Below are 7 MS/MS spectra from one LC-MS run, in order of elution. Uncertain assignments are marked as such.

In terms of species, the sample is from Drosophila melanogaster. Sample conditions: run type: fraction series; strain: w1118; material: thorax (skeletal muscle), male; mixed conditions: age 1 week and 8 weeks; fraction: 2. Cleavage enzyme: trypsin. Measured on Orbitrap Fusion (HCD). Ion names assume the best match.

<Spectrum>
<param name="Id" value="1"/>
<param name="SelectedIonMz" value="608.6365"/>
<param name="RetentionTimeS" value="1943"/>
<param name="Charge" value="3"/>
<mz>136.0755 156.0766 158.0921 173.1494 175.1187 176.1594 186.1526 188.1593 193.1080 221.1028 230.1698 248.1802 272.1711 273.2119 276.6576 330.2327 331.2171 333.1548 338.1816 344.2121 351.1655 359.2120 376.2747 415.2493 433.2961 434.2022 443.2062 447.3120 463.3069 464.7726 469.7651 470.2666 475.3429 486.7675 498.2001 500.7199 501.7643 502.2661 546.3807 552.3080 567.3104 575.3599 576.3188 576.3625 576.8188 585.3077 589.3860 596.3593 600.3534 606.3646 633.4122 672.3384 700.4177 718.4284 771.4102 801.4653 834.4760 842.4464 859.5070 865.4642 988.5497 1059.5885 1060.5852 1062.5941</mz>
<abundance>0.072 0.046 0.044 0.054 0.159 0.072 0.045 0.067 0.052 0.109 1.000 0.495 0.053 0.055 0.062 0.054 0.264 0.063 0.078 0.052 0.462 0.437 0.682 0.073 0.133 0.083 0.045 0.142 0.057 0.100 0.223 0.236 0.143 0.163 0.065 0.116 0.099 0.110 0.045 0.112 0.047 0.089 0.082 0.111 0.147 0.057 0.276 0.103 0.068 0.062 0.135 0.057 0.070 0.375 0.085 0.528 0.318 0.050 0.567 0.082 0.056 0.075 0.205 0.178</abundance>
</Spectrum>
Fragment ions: 136.0755 imm(Y), 230.1698 cleaved tag, 276.6576 b3++, 344.2121 b1, 376.2747 y1, 415.2493 b2, 433.2961 y2, 434.2022 b6-H2O++, 443.2062 b6++, 500.7199 b7++, 552.3080 b3, 596.3593 y3
Plausible peptides:
1. (+229.16)-NAHMSDDEVYGK(+229.16) [0.85]
Backbone bonds with an ion: 8 of 11 | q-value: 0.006
Probably mixed in: (+229.16)-EPESVAK(+229.16) (2+), giving 447.3120 y2, 546.3807 y3, 585.3077 b3, 633.4122 y4, 672.3384 b4, 771.4102 b5, 842.4464 b6, 859.5070 y6

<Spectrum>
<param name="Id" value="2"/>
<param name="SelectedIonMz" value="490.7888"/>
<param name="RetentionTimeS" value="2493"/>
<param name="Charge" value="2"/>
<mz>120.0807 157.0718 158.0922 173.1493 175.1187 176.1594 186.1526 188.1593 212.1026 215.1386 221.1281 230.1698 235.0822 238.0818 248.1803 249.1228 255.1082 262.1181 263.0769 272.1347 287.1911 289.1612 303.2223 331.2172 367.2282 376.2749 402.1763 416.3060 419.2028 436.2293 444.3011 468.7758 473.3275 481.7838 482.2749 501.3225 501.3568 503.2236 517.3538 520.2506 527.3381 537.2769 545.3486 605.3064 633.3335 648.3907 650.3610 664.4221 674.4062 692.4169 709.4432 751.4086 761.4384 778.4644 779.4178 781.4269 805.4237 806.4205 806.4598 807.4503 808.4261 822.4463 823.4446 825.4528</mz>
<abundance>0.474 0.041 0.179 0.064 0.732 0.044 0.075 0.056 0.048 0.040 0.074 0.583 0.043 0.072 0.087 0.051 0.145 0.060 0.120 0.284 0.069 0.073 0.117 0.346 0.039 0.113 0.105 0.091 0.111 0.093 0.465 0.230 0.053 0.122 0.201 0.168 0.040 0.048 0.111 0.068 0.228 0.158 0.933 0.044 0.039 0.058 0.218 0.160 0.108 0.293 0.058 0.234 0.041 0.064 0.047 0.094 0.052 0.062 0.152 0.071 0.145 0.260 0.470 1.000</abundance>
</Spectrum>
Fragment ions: 120.0807 imm(F), 158.0922 y1-NH3, 175.1187 y1, 215.1386 internal LT, 230.1698 cleaved tag, 262.1181 internal GGF, 303.2223 a1, 331.2172 b1, 416.3060 a2, 419.2028 y4-NH3, 436.2293 y4, 444.3011 b2, 481.7838 parent-H2O++, 482.2749 parent-NH3++, 517.3538 a3, 520.2506 y5-NH3, 527.3381 b3-H2O, 537.2769 y5, 545.3486 b3, 633.3335 y6-NH3, 650.3610 y6, 778.4644 a6, 806.4598 b6
Plausible peptides:
1. (+229.16)-TLTGGFR [0.25]

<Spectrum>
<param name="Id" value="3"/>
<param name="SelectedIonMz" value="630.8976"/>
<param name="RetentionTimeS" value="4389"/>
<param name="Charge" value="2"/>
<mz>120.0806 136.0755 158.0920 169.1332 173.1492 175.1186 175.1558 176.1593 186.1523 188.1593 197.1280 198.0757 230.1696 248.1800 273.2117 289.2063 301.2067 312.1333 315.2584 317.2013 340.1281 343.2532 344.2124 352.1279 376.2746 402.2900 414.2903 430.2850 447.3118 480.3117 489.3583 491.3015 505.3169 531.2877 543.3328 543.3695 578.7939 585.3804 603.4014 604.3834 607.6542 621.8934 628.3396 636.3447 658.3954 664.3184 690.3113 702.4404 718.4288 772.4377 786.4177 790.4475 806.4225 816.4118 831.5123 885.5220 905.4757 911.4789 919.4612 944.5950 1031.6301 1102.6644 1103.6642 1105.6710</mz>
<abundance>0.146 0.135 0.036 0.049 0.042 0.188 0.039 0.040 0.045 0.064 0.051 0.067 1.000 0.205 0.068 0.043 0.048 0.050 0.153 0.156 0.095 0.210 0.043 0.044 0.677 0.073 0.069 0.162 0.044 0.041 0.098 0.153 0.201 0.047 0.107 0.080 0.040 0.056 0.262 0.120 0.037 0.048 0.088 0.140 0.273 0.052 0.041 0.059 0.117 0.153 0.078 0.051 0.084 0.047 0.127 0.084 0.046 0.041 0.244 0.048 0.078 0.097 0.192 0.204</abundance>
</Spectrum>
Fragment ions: 230.1696 cleaved tag, 289.2063 a1, 317.2013 b1, 376.2746 y1, 402.2900 a2, 430.2850 b2, 489.3583 y2, 543.3695 b3, 603.4014 y3, 621.8934 parent-H2O++, 658.3954 b4, 718.4288 y4, 772.4377 b5, 831.5123 y5, 885.5220 b6, 944.5950 y6
Plausible peptides:
1. (+229.16)-SILDNIK(+229.16) [0.95]
Backbone bonds with an ion: 6 of 6 | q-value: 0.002 | Protein's organism: Drosophila melanogaster

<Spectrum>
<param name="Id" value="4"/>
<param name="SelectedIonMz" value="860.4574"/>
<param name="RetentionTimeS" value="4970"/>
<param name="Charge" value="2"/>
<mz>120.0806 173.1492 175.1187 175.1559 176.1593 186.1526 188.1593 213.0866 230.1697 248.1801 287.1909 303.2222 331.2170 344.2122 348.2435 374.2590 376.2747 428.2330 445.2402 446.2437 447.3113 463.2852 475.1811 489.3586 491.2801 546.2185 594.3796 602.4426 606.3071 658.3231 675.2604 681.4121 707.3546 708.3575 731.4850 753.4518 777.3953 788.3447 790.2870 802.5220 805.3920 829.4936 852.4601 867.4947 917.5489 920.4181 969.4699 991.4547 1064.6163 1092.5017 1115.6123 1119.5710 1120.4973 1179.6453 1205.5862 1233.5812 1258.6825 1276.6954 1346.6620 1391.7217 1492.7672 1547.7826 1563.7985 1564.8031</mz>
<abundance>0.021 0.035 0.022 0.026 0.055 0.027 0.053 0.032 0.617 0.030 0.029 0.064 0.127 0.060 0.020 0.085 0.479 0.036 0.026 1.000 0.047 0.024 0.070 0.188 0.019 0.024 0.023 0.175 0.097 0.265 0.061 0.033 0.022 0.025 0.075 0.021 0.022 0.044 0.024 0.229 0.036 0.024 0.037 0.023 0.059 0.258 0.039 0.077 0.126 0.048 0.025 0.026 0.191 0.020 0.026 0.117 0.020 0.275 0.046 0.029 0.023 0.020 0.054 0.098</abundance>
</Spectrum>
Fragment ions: 120.0806 imm(F), 230.1697 cleaved tag, 344.2122 b1, 376.2747 y1, 447.3113 y2, 463.2852 a2, 491.2801 b2, 594.3796 y3, 606.3071 b3, 681.4121 y4, 707.3546 b4
Plausible peptides:
1. (+229.16)-NFDTFNASFAK(+229.16) [0.90]
Backbone bonds with an ion: 8 of 10 | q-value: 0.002 | Protein's organism: Drosophila melanogaster

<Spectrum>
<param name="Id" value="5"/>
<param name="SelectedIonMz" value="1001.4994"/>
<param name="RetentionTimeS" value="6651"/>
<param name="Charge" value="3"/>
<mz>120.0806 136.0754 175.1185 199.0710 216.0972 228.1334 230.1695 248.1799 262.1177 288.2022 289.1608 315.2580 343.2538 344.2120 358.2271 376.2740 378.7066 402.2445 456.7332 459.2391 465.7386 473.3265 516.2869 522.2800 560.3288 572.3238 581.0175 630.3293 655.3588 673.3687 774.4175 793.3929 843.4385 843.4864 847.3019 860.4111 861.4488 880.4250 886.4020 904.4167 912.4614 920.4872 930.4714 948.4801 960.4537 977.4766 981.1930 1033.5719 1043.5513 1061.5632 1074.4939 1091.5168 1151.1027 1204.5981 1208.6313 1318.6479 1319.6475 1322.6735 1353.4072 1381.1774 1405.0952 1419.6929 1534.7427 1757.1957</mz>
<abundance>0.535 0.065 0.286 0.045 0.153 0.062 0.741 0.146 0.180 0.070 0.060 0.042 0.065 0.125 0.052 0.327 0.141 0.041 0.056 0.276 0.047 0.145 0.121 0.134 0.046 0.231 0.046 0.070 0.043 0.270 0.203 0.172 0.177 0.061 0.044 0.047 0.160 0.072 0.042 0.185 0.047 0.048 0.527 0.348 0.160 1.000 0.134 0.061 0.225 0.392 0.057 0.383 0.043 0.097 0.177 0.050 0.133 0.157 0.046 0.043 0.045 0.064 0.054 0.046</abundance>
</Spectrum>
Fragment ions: 120.0806 imm(F), 136.0754 imm(Y), 175.1185 y1, 216.0972 internal NT, 228.1334 internal NL, 230.1695 cleaved tag, 262.1177 internal FN, 289.1608 y2, 344.2120 b1, 402.2445 y3, 459.2391 b2, 516.2869 y4, 572.3238 b3, 630.3293 y5, 655.3588 b4-H2O, 673.3687 b4, 774.4175 b5, 793.3929 y6, 843.4385 b6-H2O, 861.4488 b6, 880.4250 y7, 920.4872 a7, 930.4714 b7-H2O, 948.4801 b7, 960.4537 y8-NH3, 977.4766 y8, 1033.5719 a8, 1043.5513 b8-H2O, 1061.5632 b8, 1074.4939 y9-NH3, 1091.5168 y9, 1204.5981 y10, 1208.6313 b9, 1318.6479 y11, 1322.6735 b10, 1419.6929 y12
Plausible peptides:
1. (+229.16)-NDLTTSSLFNFNTNLNPSYNNLNR [0.99]
Backbone bonds with an ion: 22 of 23 | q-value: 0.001 | Protein's organism: Drosophila melanogaster

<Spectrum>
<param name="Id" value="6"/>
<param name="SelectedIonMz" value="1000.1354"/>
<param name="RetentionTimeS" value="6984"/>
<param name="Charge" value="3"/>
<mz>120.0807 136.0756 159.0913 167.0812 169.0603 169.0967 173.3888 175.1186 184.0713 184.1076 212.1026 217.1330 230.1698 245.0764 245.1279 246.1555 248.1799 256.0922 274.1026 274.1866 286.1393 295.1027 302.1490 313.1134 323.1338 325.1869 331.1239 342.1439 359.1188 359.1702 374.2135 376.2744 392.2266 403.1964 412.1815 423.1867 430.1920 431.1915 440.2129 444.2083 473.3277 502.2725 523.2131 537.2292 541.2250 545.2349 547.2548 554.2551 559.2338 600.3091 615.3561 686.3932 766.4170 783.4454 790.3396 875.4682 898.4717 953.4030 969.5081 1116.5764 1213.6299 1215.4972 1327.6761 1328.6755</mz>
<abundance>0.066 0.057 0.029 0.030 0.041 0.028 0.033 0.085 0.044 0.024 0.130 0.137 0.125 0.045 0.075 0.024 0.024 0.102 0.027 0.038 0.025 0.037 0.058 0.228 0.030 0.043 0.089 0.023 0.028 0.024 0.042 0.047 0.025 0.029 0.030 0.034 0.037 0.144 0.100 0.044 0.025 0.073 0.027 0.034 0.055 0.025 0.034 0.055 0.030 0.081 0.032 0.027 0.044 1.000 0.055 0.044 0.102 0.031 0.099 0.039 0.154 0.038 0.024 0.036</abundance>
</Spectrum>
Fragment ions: 120.0807 imm(F), 169.0603 b2-H2O, 169.0967 internal PA, 175.1186 y1, 184.1076 internal NP-CO, 212.1026 internal NP, 217.1330 internal PF-CO, 245.0764 internal DE, 245.1279 internal PF, 246.1555 y2, 256.0922 b3-H2O, 274.1026 b3, 286.1393 internal GLD, 302.1490 internal PFG, 313.1134 b4-H2O, 325.1869 internal PNL, 331.1239 b4, 359.1188 internal DEN, 359.1702 internal NPF, 374.2135 y3, 392.2266 y7++, 431.1915 internal PFGE, 440.2129 internal PNLD, 444.2083 b5, 502.2725 y4, 541.2250 b6-H2O, 554.2551 internal PNLDN, 559.2338 b6, 615.3561 y5, 686.3932 y6, 766.4170 y7-NH3, 783.4454 y7, 898.4717 y8, 969.5081 y9, 1116.5764 y10, 1213.6299 y11, 1327.6761 y12, 1328.6755 y12 M+1
Plausible peptides:
1. (+42.01)-SGSGLDENPFGEPNLDNPFADPAIQQAR [0.99]
Backbone bonds with an ion: 16 of 27 | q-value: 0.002 | Protein's organism: Drosophila melanogaster

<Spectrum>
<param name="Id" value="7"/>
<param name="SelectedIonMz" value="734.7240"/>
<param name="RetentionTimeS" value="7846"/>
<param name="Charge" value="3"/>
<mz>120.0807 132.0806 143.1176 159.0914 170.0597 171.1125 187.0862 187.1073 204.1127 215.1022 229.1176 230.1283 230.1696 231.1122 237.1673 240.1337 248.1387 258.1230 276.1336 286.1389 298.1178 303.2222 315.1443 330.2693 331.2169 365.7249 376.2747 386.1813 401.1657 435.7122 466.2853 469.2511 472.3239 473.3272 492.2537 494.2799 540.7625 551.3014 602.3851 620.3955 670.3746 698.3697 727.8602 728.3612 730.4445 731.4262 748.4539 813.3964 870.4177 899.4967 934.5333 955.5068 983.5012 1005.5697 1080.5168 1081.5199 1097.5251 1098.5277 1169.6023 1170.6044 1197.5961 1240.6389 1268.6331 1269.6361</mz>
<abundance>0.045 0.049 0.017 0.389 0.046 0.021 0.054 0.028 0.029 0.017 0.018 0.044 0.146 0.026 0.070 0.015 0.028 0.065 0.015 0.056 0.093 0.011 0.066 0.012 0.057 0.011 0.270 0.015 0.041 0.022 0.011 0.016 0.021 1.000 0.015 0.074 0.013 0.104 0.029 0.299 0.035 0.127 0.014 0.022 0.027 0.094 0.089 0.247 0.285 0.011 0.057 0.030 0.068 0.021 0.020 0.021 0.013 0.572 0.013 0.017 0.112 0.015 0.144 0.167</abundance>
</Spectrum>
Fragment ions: 120.0807 imm(F), 143.1176 internal GL-CO, 159.0914 imm(W), 171.1125 internal GL, 187.1073 internal DV-CO, 215.1022 internal DV, 229.1176 internal LD, 230.1283 internal AW-CO, 230.1696 cleaved tag, 237.1673 y2++, 248.1387 internal QF-CO, 258.1230 internal AW, 276.1336 internal QF, 286.1389 internal DGL, 303.2222 a1, 315.1443 internal WQ, 331.2169 b1, 376.2747 y1, 386.1813 internal AWQ, 401.1657 internal DGLD, 466.2853 a2, 473.3272 y2, 494.2799 b2, 551.3014 b3, 602.3851 y3-H2O, 620.3955 y3, 670.3746 a4, 698.3697 b4, 730.4445 y4-H2O, 731.4262 y4-NH3, 748.4539 y4, 813.3964 b5, 870.4177 b6, 934.5333 y5, 955.5068 a7, 983.5012 b7, 1005.5697 y6, 1080.5168 b8-H2O, 1081.5199 b8-H2O M+1, 1098.5277 b8, 1169.6023 a9, 1170.6044 a9 M+1, 1197.5961 b9, 1240.6389 a10, 1268.6331 b10, 1269.6361 b10 M+1
Plausible peptides:
1. (+229.16)-TYGFDGLDVAWQFPK(+229.16) [0.99]
Backbone bonds with an ion: 14 of 14 | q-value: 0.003 | Protein's organism: Drosophila melanogaster